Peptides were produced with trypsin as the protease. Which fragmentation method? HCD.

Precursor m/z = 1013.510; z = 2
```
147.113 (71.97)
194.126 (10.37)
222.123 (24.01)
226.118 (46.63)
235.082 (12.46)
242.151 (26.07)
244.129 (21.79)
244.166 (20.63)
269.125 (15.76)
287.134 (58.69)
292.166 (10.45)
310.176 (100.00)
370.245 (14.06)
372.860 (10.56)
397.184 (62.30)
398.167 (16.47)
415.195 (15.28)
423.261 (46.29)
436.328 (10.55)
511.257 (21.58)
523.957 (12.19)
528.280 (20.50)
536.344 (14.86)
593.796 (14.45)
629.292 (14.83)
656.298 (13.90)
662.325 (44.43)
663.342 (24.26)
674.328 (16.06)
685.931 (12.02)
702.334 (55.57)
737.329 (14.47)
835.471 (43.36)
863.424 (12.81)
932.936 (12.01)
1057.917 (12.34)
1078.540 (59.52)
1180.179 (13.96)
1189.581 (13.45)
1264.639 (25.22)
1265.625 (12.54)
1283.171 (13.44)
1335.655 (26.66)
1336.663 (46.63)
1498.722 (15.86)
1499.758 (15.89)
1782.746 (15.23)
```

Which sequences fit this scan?
[Carbamyl]-DKQLYAWNEGNQIIYK (confidence 99%)

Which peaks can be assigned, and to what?
y2 310.176; y1 147.113; b3-H2O 397.184; y9 1078.540; b2 287.134; y3 423.261; y7 835.471; y11 1335.655; internal QL 242.151; y10 1264.639; b4-NH3 511.257; b4 528.280; b3-NH3 398.167; y12 1498.722; b2-H2O 269.125; b3 415.195; y4 536.344; b12-NH3^2+ 737.329; internal KQL 370.245; y2-H2O 292.166

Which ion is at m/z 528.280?
The ion b4 gives the peak at m/z 528.280; it corresponds to the first 4 residues (DKQL), charge 1+.

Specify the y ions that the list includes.
y1, y2, y3, y4, y7, y9, y10, y11 and y12.

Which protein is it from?
Olfactomedin-like protein 1 (OLFML1, Q6UWY5), residues 377 to 392.

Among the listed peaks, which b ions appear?
b2, b3 and b4.